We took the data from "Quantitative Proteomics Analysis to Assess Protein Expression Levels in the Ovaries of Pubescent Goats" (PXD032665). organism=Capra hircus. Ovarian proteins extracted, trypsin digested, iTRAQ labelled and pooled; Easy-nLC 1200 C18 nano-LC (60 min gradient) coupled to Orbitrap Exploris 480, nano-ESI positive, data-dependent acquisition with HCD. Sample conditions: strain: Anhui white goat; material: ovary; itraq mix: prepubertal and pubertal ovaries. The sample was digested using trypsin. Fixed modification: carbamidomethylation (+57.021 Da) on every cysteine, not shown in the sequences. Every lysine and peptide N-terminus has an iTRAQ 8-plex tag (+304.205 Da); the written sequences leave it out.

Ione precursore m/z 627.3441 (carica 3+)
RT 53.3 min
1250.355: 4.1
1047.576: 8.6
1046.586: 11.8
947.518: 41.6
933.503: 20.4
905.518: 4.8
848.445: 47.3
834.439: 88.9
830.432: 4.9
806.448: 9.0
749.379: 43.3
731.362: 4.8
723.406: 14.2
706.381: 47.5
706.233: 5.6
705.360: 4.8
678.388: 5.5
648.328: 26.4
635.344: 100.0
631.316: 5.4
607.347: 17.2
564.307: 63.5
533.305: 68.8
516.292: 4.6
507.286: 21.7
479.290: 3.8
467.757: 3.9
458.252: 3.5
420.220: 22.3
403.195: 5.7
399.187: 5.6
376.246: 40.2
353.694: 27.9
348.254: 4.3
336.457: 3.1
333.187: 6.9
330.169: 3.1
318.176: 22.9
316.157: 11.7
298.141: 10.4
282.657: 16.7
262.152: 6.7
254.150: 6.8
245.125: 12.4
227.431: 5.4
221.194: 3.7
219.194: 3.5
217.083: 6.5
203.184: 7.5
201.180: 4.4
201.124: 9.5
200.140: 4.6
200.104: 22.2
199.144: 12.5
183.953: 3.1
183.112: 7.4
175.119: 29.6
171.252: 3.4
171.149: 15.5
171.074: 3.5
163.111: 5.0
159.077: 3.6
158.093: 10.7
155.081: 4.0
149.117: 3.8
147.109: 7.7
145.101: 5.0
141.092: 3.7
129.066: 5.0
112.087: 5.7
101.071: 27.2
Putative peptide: AMGAAQVVVTDLSASR, probability 0.99
Mods: only the fixed ones
Elemental formula: C72[13C]7H138N23[15N]O26S
Theoretical neutral mass: 1879.0140 Da
Bond coverage: 15 of 15
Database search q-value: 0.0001
Fragment assignments:
101.071 immonium Q
112.087 immonium R-NH3
129.066 internal-GA
158.093 y1-NH3
159.077 internal-SA
171.149 internal-VV-CO
175.119 y1
183.112 internal-VT-H2O
199.144 internal-VV
200.104 internal-AQ
201.124 internal-VT
217.083 internal-TD
245.125 y2-NH3
262.152 y2
316.157 y3-NH3
333.187 y3
348.254 a1
376.246 b1
403.195 y4-NH3
420.220 y4
479.290 a2
507.286 b2
533.305 y5
564.307 b3
631.316 y6-NH3
635.344 b4
648.328 y6
678.388 a5
706.381 b5
731.362 y7-H2O
749.379 y7
806.448 a6
830.432 y8-H2O
834.439 b6
848.445 y8
905.518 a7
933.503 b7
947.518 y9
1046.586 y10